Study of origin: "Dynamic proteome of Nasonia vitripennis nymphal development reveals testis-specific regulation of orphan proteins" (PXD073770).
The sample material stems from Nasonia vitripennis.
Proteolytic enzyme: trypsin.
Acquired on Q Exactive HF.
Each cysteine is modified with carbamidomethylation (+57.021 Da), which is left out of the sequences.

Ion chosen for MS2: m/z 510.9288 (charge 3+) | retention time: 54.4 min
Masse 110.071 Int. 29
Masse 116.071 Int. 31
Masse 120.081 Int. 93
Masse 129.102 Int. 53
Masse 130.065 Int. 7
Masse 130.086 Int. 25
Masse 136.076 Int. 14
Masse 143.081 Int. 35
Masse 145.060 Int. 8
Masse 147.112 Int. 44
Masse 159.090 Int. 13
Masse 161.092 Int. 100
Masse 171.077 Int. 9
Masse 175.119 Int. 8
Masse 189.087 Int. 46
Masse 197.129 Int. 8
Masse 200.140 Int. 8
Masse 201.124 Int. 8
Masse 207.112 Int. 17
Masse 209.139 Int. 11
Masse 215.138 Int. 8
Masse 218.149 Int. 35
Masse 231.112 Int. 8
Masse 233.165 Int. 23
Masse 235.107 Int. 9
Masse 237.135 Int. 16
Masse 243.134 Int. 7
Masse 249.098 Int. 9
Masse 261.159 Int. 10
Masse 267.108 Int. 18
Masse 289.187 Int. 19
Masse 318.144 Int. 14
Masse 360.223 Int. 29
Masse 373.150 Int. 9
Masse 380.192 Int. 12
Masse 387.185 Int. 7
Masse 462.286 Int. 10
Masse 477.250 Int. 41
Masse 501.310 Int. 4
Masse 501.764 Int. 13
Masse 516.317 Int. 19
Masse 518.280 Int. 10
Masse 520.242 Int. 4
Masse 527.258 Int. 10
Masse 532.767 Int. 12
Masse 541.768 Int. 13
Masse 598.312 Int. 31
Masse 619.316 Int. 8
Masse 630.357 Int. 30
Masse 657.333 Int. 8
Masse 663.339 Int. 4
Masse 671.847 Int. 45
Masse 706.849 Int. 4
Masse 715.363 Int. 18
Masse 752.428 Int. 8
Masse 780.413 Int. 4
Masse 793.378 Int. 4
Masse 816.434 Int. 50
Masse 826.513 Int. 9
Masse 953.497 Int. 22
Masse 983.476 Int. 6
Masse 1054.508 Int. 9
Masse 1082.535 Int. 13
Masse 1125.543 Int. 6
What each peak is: 110.071 imm. H, 120.081 imm. F, 129.102 y1-H2O, 130.086 y1-NH3, 143.081 AA internal, 147.112 y1, 159.090 imm. W, 161.092 a2, 171.077 b2-H2O, 189.087 b2, 200.140 y2-H2O, 201.124 y2-NH3, 207.112 SF-CO internal, 215.138 LE-CO internal, 218.149 y2, 233.165 FL-CO internal, 235.107 SF internal, 243.134 LE internal, 249.098 EH-H2O internal, 261.159 FL internal, 267.108 EH internal, 289.187 y3, 318.144 b3-H2O, 360.223 y4, 380.192 LEH internal, 477.250 y9^2+, 516.317 y6, 527.258 FLEH internal, 532.767 y10-H2O^2+, 541.768 y10^2+, 598.312 y11^2+, 630.357 y7, 663.339 y12-NH3^2+, 671.847 y12^2+, 706.849 y13-NH3^2+, 715.363 y13^2+, 816.434 y8, 953.497 y9, 1082.535 y10
Potential peptides:
- TSFLEHWNGVAAAK	almost certain
Molecular formula: C70H103N19O20
Precursor mass error: +1.2 ppm
Bonds covered: 12 of 13
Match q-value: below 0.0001
From protein: Probable enoyl-CoA hydratase, mitochondrial (A0A7M7PYG9)
Protein positions: 117-130
Species: Nasonia vitripennis
Residues the ladder does not order: G9-V10